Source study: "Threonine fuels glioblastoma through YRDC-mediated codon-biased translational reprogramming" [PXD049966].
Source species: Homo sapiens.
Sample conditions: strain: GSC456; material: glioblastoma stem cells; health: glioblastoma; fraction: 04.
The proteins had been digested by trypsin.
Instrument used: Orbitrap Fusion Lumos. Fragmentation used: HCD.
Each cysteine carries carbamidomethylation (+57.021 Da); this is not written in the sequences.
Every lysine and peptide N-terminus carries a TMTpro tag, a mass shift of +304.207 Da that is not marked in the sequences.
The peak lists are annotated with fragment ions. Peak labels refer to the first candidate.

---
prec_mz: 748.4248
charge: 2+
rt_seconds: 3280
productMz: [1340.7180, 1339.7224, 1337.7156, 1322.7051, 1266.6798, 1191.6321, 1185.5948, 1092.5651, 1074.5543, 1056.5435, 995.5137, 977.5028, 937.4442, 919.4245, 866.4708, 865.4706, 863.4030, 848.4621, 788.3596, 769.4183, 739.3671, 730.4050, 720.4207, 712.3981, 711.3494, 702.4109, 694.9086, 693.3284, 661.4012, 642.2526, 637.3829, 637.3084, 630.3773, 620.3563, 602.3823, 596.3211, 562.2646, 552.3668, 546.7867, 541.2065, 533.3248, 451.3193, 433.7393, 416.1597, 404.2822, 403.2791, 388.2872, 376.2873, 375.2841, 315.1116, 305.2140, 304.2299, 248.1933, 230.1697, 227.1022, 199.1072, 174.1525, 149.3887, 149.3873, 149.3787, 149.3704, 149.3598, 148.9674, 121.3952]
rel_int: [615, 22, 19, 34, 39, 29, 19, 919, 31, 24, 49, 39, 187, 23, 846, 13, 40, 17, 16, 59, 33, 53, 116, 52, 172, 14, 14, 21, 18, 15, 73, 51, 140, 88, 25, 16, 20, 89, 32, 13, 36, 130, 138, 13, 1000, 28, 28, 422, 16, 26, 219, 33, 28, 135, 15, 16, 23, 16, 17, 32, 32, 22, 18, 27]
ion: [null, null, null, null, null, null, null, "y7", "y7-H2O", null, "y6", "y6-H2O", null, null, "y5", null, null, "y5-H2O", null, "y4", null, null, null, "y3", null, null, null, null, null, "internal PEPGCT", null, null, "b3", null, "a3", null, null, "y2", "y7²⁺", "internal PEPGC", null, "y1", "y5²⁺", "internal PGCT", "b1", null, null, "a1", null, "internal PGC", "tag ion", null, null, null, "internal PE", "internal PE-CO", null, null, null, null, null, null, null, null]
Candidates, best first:
- VPEPGCTK - 0.99
Modifications: only the fixed ones
Elemental formula: C53[13C]14H112N12[15N]4O19S
Theoretical neutral mass: 1494.8361 Da
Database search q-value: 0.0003
Neutral mass: 1494.835 Da